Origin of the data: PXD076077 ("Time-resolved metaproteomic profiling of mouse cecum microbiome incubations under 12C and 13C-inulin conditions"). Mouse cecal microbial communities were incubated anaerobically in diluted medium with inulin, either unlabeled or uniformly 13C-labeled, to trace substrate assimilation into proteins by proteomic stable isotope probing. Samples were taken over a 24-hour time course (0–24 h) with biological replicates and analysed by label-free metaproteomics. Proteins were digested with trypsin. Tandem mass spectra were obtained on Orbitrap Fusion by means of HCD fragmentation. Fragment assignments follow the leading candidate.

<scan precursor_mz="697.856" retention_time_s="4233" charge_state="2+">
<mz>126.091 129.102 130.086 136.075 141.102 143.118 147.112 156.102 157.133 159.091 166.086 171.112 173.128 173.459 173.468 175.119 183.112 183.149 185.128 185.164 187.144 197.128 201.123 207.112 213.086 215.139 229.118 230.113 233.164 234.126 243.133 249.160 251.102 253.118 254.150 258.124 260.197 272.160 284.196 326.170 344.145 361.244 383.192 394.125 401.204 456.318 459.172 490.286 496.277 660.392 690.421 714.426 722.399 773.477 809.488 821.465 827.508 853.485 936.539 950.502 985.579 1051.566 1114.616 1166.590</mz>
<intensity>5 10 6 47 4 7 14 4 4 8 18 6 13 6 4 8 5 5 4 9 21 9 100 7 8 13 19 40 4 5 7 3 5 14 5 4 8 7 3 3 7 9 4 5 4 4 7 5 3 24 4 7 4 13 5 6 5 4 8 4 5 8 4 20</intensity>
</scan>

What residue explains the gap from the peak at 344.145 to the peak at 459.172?
Taking the difference yields 115.027, in agreement with aspartate (D), residue mass 115.027.

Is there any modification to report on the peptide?
Modifications to report: none.

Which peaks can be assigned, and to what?
* 147.11 = y1 +K
* 260.20 = y2 +L
* 361.24 = y3 +T
* 490.29 = y4 +E
* 660.39 = y6 +GL
* 773.48 = y7 +L
* 936.54 = y8 +Y
* 1051.57 = y9 +D
* 1166.59 = y10 +D
* 229.12 = b2 +DI
* 344.15 = b3 +D
* 459.17 = b4 +D
* 129.10 = y1-H2O
* 130.09 = y1-NH3
* 201.12 = a2
* 143.12 = internal LG-CO
* 171.11 = internal LG
* 187.14 = internal TL-CO
* 197.13 = internal TL-H2O
* 215.14 = internal TL
* 243.13 = internal LE
* 284.20 = internal LGL
* 394.13 = internal DDY
* 401.20 = internal GLET
* 136.08 = imm Y

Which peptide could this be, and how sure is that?
DIDDYLGLETLK
P(correct): 99%

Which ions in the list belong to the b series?
b2, b3 and b4.

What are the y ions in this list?
y1, y2, y3, y4, y6, y7, y8, y9 and y10.